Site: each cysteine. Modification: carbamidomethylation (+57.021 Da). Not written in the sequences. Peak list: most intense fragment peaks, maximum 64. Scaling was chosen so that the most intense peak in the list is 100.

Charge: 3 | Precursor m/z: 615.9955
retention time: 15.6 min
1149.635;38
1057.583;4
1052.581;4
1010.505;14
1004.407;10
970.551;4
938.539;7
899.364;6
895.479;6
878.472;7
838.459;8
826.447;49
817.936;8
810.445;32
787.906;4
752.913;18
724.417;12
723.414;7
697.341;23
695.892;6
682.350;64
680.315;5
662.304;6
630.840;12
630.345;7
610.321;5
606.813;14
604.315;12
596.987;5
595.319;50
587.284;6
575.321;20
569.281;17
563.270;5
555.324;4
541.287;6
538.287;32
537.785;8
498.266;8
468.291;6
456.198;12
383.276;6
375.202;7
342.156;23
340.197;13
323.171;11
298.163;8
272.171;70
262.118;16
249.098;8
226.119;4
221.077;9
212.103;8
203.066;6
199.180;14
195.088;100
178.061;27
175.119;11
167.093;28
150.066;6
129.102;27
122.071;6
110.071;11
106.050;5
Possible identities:
- GHFNIQPNKKSPPEPR (99%)
Modified residues: none | Theoretical neutral mass: 1844.9646 Da | Bond coverage: 14 of 15 | Protein match: NADH-cytochrome b5 reductase 1 (CYB5R1, Q9UHQ9) | Taxon: Homo sapiens
What each peak is: 110.071 is imm H | 167.093 is a2 | 175.119 is y1 | 195.088 is b2 | 212.103 is int. PN | 226.119 is int. QP | 262.118 is int. FN | 272.171 is y2 | 298.163 is y5²⁺ | 340.197 is int. PNK | 342.156 is b3 | 375.202 is int. FNI | 456.198 is b4 | 468.291 is int. PNKK | 498.266 is y4 | 541.287 is a5 | 555.324 is int. PNKKS | 569.281 is b5 | 575.321 is y10²⁺ | 595.319 is y5 | 596.987 is y15³⁺ | 610.321 is parent-NH3³⁺ | 630.345 is y11-H2O²⁺ | 630.840 is y11-NH3²⁺ | 680.315 is b6-NH3 | 682.350 is y6 | 695.892 is y12²⁺ | 697.341 is b6 | 752.913 is y13²⁺ | 787.906 is b14²⁺ | 810.445 is y7 | 817.936 is y14-NH3²⁺ | 826.447 is y14²⁺ | 938.539 is y8 | 1052.581 is y9 | 1149.635 is y10

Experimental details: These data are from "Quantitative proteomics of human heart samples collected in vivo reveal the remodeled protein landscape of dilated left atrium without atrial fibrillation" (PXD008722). The sample derives from Homo sapiens. Experimental condition: material: right atrium biopsy; clinical group: mitral valve regurgitation; fraction: 2. The enzyme used for digestion was trypsin. Instrument: Q Exactive; fragmentation: HCD.